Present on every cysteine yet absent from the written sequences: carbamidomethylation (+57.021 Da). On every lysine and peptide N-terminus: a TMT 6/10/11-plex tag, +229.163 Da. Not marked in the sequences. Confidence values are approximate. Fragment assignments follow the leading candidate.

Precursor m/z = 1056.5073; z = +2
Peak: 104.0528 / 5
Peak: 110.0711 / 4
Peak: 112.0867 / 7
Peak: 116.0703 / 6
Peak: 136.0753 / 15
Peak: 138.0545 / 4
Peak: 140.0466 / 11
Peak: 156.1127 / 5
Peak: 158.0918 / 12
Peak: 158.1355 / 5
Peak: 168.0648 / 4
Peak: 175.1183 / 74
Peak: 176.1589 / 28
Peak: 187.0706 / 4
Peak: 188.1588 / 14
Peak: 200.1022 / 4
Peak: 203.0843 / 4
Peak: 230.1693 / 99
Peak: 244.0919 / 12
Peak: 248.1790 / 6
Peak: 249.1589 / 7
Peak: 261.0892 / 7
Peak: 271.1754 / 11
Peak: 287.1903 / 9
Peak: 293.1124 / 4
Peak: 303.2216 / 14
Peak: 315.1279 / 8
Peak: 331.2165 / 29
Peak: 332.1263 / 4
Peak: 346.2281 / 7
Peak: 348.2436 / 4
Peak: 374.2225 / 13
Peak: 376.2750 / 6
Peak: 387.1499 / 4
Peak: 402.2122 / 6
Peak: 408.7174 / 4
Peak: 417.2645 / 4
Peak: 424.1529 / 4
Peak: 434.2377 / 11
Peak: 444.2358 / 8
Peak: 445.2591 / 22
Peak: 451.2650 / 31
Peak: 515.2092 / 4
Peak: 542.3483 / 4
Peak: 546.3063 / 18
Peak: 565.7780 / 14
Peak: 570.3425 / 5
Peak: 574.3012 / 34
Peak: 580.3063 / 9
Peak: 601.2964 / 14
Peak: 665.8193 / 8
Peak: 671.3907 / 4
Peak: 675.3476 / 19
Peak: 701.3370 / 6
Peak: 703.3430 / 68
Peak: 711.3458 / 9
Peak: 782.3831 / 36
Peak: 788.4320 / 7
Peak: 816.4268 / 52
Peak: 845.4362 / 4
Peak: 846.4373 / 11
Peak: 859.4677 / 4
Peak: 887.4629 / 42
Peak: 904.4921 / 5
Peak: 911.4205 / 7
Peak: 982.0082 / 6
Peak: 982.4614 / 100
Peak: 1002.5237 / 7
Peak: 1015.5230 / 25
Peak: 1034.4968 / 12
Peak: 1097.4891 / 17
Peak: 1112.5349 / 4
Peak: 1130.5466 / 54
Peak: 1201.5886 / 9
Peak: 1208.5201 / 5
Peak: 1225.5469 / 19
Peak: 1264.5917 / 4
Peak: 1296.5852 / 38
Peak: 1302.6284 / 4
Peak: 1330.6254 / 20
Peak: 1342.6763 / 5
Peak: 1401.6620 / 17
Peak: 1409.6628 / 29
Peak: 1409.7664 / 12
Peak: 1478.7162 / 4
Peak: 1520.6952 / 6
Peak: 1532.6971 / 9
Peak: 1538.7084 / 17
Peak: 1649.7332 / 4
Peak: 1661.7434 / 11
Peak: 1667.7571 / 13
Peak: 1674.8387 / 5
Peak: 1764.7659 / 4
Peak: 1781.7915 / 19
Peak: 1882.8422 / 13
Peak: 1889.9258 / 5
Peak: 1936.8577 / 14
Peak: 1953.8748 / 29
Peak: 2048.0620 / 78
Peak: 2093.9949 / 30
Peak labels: 175.1183 [y1]; 451.2650 [y3]; 580.3063 [y4]; 711.3458 [y5]; 782.3831 [y6]; 911.4205 [y7]; 982.4614 [y8]; 1097.4891 [y9]; 1225.5469 [y10]; 1296.5852 [y11]; 1409.6628 [y12]; 1538.7084 [y13]; 1667.7571 [y14]; 1781.7915 [y15]; 331.2165 [b1]; 445.2591 [b2]; 574.3012 [b3]; 703.3430 [b4]; 816.4268 [b5]; 887.4629 [b6]; 1015.5230 [b7]; 1130.5466 [b8]; 1201.5886 [b9]; 1330.6254 [b10]; 1401.6620 [b11]; 1532.6971 [b12]; 1661.7434 [b13]; 158.0918 [y1-NH3]; 271.1754 [y2-NH3]; 434.2377 [y3-NH3]; 1208.5201 [y10-NH3]; 1520.6952 [y13-H2O]; 1649.7332 [y14-H2O]; 1764.7659 [y15-NH3]; 1112.5349 [b8-H2O]; 303.2216 [a1]; 417.2645 [a2]; 546.3063 [a3]; 675.3476 [a4]; 788.4320 [a5]; 859.4677 [a6]; 1302.6284 [a10]; 187.0706 [int(DA)]; 200.1022 [int(AQ)]; 203.0843 [int(AM)]; 244.0919 [int(NE)]; 261.0892 [int(ME)]; 293.1124 [int(EY)]; 315.1279 [int(AQD)]; 332.1263 [int(EAM)]; 387.1499 [int(DAEA)]; 424.1529 [int(MEY)]; 104.0528 [Imm-M]; 112.0867 [Imm-R-NH3]; 136.0753 [Imm-Y]; 230.1693 [tag ion]
Interpretation: TNEELAQDAEAMEYLR
Conf.: confident, 99%
Modified residues: only the fixed ones | Elemental formula: C86[13C]4H143N22[15N]O33S | Calculated monoisotopic mass: 2111.0044 Da | Precursor error: -2.1 ppm | Intensity explained: 71% | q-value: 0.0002 | Protein: Uncharacterized protein (NEMVEDRAFT_v1g208016, A7S7J3) | Species: Nematostella vectensis

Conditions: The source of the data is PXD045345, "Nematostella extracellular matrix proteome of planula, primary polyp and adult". The sample material stems from Nematostella vectensis. Experimental condition: material: decellularized mesoglea (extracellular matrix). Enzymatic digestion was performed using trypsin. MS used: Q Exactive.